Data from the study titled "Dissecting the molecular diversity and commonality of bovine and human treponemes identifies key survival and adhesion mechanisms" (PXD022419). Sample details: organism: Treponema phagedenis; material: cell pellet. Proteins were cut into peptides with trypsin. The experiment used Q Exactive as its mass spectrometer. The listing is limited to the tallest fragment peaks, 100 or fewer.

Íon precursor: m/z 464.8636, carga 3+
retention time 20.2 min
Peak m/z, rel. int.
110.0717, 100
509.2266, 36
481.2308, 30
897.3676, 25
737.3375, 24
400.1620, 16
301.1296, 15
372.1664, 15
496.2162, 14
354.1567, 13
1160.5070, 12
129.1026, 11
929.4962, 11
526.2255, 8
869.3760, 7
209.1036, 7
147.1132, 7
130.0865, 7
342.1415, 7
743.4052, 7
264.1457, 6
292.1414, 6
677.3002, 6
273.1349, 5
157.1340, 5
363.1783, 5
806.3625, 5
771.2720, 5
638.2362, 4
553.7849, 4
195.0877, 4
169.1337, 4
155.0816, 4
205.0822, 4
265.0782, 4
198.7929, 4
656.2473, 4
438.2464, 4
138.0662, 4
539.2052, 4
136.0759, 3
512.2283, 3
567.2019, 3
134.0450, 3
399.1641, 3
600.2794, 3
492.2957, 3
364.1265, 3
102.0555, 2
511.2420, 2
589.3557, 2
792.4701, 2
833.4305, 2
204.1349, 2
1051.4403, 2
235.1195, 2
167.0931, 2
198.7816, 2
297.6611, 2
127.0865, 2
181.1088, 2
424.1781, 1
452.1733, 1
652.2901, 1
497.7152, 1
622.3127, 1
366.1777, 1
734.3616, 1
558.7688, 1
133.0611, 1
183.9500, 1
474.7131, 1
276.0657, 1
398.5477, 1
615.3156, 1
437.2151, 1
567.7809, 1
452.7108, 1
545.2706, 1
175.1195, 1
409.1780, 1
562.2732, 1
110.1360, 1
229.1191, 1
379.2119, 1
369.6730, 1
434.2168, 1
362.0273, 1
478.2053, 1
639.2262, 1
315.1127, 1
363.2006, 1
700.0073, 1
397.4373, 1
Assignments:
  134.0450 y1 +D
  205.0822 y2 +A
  342.1415 y3 +H
  399.1641 y4 +G
  496.2162 y5 +P
  656.2473 y6 +C[Carbamidomethyl]
  771.2720 y7 +D
  301.1296 b2 +HY
  372.1664 b3 +A
  509.2266 b4 +H
  622.3127 b5 +I
  737.3375 b6 +D
  897.3676 b7 +C[Carbamidomethyl]
  497.7152 b8^2 +P
  1051.4403 b9 +G
  526.2255 b9^2
  478.2053 y5-H2O
  638.2362 y6-H2O
  354.1567 b3-H2O
  273.1349 a2
  481.2308 a4
  869.3760 a7
  127.0865 int. PG-CO
  155.0816 int. PG
  167.0931 int. GH-CO
  181.1088 int. AH-CO
  195.0877 int. GH
  209.1036 int. AH
  229.1191 int. ID
  276.0657 int. DC[Carbamidomethyl]
  292.1414 int. PGH
  315.1127 int. C[Carbamidomethyl]PG
  363.1783 int. PGHA
  366.1777 int. HID
  437.2151 int. AHID
  452.1733 int. C[Carbamidomethyl]PGH
  110.0717 imm. H
  136.0759 imm. Y
Proposed peptides:
- HYAHIDC[Carbamidomethyl]PGHAD (prob. 0.99)
PTMs: carbamidomethylation on C7
Monoisotopic mass: 1391.5677 Da
Precursor mass error: +0.9 ppm
Intensity explained: 67%
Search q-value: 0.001